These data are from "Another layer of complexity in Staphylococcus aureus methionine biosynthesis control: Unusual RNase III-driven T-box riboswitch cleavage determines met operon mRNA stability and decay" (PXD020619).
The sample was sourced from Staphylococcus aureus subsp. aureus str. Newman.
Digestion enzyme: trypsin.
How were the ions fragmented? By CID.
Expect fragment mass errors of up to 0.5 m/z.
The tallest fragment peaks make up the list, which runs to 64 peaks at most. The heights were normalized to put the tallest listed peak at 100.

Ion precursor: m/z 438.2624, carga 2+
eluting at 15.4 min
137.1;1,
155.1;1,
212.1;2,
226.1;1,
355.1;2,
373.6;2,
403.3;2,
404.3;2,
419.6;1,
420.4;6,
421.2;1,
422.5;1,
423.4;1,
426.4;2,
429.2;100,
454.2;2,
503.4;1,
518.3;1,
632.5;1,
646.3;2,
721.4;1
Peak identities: y1 155.1, y6²⁺ 373.6, y3 404.3, prec-H2O²⁺ 429.2, b4-H2O 454.2, b6 721.4
Candidates: {"ENEVIK(+8)K(+8)": "likely"}